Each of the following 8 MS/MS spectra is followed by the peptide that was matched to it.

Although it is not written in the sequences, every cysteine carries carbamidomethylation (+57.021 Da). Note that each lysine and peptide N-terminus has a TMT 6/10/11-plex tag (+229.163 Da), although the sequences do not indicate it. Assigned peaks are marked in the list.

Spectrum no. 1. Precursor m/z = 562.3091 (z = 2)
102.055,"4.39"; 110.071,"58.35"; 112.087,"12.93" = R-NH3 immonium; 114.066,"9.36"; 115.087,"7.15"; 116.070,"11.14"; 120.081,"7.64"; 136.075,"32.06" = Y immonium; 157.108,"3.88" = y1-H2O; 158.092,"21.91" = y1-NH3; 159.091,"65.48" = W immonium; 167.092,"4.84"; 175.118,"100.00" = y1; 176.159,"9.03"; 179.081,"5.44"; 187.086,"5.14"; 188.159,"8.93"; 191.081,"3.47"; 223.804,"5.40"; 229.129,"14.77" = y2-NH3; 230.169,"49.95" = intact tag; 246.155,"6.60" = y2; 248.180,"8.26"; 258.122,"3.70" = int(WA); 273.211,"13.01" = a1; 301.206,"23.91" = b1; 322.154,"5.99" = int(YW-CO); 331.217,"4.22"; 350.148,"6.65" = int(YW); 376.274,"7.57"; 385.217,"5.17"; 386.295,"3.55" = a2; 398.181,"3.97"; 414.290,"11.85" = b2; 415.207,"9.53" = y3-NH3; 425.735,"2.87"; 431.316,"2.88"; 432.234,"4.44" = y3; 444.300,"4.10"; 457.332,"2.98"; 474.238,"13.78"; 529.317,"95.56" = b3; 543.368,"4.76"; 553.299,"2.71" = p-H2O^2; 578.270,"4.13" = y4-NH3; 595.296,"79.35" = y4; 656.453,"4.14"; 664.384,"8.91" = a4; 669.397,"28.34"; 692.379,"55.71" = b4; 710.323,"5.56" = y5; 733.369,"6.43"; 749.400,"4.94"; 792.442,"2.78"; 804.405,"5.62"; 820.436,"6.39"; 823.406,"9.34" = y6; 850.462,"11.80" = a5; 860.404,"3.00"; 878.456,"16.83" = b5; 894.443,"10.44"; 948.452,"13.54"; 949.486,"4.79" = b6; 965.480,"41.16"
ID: ALDYWAR
Confidence: 99%

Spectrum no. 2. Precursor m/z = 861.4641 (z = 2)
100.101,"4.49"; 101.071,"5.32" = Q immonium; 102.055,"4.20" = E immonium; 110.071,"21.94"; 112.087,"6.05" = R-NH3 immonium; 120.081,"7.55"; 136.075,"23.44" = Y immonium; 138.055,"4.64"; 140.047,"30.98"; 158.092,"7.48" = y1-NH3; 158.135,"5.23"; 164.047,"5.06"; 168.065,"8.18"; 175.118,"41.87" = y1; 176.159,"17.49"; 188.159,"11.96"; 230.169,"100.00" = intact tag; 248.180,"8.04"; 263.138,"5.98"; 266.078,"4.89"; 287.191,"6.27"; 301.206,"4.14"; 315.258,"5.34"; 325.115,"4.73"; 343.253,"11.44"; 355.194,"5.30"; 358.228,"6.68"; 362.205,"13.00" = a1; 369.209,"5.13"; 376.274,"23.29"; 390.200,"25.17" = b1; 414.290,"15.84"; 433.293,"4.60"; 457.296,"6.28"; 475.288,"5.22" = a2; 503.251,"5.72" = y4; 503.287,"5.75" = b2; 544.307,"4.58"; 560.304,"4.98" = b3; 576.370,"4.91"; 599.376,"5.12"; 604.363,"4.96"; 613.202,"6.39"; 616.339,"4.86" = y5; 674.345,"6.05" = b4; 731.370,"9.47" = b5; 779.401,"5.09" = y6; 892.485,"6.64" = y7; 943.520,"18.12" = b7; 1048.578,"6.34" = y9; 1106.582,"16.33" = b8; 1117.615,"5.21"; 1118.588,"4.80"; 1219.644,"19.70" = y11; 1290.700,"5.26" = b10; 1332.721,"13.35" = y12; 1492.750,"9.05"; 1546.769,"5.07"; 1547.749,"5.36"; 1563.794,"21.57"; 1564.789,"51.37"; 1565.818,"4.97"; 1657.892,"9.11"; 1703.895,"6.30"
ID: CLGNGVLYIAQER
Confidence: 99%
Source protein: Methylosome subunit pICln (NEMVEDRAFT_v1g240068, A7RR20)

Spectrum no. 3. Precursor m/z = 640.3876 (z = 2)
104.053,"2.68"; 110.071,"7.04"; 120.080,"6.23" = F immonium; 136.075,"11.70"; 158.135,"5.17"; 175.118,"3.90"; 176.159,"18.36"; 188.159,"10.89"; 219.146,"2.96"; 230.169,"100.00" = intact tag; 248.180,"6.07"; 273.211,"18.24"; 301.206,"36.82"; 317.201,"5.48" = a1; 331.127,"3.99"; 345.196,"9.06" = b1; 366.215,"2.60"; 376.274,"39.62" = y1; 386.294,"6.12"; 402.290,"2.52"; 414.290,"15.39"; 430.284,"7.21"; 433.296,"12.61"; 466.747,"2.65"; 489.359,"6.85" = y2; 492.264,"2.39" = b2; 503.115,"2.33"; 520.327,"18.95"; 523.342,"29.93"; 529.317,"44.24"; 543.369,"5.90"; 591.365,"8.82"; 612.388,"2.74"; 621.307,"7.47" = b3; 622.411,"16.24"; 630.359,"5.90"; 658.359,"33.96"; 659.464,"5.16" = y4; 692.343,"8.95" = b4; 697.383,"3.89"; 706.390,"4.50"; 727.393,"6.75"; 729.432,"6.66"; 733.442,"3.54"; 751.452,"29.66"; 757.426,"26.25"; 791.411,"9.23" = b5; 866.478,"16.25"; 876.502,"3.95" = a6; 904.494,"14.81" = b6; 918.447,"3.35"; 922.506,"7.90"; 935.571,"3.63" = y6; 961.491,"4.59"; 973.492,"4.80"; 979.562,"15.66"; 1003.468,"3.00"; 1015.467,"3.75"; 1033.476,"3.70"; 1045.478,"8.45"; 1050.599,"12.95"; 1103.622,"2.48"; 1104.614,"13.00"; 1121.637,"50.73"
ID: DFEAVLK
Confidence: 90%
Source protein: PX domain-containing protein kinase-like protein (NEMVEDRAFT_v1g228135, A7RJF7)

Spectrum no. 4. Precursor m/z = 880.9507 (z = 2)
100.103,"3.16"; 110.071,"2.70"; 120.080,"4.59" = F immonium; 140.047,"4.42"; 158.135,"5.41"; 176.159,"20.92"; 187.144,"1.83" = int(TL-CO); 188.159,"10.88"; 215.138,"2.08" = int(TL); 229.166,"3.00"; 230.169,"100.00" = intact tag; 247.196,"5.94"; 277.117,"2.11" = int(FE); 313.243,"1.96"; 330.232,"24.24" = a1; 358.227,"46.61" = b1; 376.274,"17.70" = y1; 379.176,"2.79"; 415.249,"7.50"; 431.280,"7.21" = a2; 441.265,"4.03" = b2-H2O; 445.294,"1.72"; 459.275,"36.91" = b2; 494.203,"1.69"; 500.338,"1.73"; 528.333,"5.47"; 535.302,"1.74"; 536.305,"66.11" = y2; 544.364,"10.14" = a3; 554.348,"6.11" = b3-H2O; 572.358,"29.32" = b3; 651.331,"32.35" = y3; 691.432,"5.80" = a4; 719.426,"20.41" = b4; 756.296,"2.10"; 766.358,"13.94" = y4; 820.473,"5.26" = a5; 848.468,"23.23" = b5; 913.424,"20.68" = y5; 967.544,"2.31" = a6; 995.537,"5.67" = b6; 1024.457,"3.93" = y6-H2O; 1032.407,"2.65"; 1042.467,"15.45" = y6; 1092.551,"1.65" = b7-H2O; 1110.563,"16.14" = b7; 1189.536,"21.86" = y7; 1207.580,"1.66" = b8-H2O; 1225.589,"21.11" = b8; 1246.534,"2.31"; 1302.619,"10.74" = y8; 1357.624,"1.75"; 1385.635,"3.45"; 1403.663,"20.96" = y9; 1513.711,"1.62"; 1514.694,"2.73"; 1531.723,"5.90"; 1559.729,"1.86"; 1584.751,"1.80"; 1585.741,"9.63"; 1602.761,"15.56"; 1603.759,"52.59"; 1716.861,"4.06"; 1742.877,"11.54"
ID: QTLFEFDDCK
Confidence: 99%
Source protein: Ubiquitin-like modifier-activating enzyme ATG7 (NEMVEDRAFT_v1g30771, A7RFZ1)

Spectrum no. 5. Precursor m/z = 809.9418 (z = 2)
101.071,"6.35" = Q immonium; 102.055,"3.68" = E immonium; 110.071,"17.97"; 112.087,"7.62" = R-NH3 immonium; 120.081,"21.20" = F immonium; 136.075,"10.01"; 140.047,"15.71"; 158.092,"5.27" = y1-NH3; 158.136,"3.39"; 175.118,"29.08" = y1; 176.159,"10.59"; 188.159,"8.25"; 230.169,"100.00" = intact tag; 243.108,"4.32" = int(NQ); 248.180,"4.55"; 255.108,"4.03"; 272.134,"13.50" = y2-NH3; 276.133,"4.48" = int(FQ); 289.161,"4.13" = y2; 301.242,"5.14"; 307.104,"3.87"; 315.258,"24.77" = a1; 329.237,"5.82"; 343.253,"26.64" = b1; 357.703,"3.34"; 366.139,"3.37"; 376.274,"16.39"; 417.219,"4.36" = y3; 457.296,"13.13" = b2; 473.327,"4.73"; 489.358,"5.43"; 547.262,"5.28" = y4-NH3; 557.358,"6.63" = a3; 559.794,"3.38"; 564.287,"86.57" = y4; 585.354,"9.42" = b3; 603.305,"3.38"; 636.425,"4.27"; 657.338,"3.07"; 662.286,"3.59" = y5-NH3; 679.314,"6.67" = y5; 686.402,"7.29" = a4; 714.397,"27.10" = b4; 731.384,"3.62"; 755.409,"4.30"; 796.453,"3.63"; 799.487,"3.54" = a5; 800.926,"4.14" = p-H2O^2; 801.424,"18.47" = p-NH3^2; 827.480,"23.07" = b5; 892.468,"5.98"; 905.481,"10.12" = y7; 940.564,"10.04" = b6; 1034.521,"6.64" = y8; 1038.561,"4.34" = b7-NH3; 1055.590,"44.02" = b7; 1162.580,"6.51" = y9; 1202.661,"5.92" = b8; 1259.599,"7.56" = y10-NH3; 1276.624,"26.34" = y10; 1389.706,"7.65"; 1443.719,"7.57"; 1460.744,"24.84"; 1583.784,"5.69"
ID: INQELLDFQNR
Confidence: 99%

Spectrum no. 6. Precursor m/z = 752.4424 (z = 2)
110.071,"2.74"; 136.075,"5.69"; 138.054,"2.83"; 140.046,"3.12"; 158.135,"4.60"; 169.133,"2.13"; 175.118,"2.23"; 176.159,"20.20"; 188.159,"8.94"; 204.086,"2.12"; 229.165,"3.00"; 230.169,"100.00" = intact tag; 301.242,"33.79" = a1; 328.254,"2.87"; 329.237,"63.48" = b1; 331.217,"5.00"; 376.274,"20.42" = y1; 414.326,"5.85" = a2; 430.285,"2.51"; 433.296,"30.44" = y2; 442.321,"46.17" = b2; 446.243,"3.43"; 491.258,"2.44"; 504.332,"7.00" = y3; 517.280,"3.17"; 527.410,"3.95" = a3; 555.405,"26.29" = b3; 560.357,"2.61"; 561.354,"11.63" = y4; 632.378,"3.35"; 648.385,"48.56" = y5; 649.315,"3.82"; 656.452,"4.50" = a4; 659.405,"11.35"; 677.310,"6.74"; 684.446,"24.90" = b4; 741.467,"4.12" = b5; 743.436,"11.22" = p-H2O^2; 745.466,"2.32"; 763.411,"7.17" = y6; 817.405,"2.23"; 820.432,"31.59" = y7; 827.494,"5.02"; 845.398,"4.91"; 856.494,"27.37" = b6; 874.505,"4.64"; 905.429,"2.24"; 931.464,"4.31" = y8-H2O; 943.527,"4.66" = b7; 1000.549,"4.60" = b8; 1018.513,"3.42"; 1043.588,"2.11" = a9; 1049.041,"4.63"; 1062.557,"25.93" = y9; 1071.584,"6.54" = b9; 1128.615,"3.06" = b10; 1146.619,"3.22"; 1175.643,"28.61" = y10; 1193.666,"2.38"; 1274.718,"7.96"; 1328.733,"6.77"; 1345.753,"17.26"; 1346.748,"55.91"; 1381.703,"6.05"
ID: VLLEGDSGAGK
Confidence: 99%

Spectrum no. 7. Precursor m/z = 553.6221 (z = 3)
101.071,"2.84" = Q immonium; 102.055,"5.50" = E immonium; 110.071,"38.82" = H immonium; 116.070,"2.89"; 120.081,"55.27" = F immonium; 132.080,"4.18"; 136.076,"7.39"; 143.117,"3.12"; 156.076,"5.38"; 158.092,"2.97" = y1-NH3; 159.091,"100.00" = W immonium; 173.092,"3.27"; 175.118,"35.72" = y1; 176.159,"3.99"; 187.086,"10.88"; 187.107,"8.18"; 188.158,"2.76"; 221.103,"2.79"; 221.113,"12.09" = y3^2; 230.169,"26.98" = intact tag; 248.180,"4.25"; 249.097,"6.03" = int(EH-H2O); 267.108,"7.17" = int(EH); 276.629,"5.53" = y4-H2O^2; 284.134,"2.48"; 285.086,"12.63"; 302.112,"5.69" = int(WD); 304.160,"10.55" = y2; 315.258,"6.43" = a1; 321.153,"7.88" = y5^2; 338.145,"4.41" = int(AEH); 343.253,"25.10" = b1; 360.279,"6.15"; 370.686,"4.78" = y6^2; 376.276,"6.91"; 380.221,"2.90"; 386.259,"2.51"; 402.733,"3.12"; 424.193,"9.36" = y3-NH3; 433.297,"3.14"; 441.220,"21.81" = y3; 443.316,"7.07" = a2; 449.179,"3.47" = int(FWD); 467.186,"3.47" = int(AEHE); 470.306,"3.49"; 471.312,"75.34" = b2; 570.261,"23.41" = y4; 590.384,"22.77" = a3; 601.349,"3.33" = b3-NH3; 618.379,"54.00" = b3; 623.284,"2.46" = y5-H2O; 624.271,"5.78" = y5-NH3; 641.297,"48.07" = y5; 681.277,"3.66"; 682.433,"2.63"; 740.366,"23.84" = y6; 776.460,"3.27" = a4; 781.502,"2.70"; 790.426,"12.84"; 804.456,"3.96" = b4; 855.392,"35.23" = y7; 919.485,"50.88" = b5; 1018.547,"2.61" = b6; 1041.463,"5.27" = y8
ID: LQFWDVAEHER
Confidence: 99%
Source protein: Uncharacterized protein (NEMVEDRAFT_v1g64028, A7T1G0)

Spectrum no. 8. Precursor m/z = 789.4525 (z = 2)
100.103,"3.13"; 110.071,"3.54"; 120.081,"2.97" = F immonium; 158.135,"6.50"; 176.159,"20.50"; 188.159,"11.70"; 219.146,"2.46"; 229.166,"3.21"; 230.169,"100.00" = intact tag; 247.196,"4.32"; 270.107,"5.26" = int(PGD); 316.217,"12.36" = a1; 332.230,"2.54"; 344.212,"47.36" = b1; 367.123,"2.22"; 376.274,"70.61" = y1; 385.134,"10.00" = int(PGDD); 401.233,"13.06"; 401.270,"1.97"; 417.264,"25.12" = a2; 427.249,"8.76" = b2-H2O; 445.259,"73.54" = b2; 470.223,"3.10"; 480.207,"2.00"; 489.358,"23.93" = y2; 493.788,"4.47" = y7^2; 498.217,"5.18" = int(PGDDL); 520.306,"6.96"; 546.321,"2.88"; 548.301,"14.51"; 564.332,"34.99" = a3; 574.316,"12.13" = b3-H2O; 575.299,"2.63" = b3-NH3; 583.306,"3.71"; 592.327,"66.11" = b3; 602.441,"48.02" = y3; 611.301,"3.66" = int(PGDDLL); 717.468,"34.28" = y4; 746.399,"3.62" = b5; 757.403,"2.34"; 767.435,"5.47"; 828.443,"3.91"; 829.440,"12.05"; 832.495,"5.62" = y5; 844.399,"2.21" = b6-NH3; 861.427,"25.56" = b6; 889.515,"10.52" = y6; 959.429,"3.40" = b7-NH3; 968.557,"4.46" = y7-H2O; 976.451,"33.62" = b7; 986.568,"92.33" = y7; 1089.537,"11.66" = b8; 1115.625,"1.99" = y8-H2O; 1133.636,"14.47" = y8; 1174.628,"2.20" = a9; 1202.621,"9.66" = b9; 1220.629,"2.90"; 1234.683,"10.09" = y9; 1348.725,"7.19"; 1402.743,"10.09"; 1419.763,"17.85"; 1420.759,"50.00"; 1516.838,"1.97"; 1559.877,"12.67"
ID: NTFPGDDLLK
Confidence: 99%
Source protein: VWFA domain-containing protein (NEMVEDRAFT_v1g207953, A7S7E3)

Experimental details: The sample under study is from Nematostella vectensis. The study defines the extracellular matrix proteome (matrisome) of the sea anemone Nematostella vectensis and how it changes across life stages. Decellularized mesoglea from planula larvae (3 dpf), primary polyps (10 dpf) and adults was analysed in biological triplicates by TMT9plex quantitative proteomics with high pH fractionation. Proteolysis: trypsin. Instrument of acquisition: Q Exactive.